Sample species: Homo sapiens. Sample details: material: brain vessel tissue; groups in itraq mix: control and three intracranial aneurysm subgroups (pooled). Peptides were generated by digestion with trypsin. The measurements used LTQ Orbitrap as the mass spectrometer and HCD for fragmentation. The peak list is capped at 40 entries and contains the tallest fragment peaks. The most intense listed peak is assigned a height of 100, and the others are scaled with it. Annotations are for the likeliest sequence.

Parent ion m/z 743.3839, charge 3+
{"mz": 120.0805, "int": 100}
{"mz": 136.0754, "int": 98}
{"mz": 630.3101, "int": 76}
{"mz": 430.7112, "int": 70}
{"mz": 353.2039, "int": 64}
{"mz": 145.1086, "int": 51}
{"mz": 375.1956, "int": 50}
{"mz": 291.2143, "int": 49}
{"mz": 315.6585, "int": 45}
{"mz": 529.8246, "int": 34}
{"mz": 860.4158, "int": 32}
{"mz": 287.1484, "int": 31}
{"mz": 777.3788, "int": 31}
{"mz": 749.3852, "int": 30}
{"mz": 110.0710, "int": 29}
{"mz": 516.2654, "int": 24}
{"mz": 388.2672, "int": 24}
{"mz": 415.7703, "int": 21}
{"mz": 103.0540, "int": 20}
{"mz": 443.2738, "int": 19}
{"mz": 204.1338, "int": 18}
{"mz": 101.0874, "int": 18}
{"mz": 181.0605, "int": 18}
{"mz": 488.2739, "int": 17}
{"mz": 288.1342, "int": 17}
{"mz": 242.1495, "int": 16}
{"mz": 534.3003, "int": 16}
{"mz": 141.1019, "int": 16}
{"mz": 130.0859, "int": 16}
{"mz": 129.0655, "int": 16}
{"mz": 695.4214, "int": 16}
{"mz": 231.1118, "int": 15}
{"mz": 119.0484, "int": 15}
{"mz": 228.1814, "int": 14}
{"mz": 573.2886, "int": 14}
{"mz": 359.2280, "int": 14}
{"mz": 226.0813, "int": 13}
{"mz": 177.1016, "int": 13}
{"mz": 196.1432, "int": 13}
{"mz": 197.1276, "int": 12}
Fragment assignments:
m/z 110.0710: imm. H
m/z 120.0805: imm. F
m/z 136.0754: imm. Y
m/z 145.1086: whole tag
m/z 242.1495: y_2-H2O
m/z 287.1484: b_4++
m/z 315.6585: b_5++
m/z 353.2039: b_2
m/z 430.7112: b_7-H2O++
m/z 488.2739: a_3
m/z 516.2654: b_3
m/z 573.2886: b_4
m/z 630.3101: b_5
m/z 695.4214: y_4
m/z 749.3852: a_6
m/z 777.3788: b_6
m/z 860.4158: b_7-H2O
Possible sequences: {"[+144.1021]-AHYGGFTVQNEANK[+144.1021]YQI": 0.75}
Observed mass: 2227.130 Da